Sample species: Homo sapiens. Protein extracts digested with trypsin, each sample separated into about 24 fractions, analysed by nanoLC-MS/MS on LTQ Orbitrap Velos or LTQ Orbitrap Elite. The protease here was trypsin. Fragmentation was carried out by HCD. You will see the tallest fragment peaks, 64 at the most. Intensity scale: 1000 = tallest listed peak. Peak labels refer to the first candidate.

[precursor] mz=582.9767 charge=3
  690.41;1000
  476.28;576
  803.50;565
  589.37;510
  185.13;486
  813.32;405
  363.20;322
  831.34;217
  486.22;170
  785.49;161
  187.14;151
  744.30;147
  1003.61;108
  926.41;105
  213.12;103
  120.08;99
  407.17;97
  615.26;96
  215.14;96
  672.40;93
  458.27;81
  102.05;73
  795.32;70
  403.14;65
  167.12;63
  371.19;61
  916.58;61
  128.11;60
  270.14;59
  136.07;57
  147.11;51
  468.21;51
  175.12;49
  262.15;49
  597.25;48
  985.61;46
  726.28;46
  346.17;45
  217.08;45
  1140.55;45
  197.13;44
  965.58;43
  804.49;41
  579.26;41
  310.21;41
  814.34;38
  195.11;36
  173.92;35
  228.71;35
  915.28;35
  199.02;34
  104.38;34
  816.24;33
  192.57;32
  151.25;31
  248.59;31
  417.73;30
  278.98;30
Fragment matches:
175.12,y1 +R
262.15,y2 +S
363.20,y3 +T
476.28,y4 +L
589.37,y5 +L
690.41,y6 +T
803.50,y7 +L
916.58,y8 +I
1003.61,y9 +S
213.12,b2 +(+42.01)-GL
270.14,b3 +G
371.19,b4 +T
486.22,b5 +D
615.26,b6 +E
744.30,b7 +E
831.34,b8 +S
346.17,y3-17
458.27,y4-18
672.40,y6-18
785.49,y7-18
985.61,y9-18
195.11,b2-18
468.21,b5-18
597.25,b6-18
813.32,b8-18
926.41,b9-18
1140.55,b11-18
185.13,a2
187.14,internal-LT-28
197.13,internal-LT-18
215.14,internal-LT
217.08,internal-TD
403.14,internal-GTDE
102.05,imm E
Proposed peptide: (+42.01)-GLGTDEESILTLLTSR
Probability correct: 99%
Modified residues: acetylation on the N-terminus | Elemental formula: C74H127N19O29 | Theoretical neutral mass: 1745.9047 Da | Error: +2.0 ppm | Cleavages seen: 14 of 15 | Precursor neutral mass: 1745.908 Da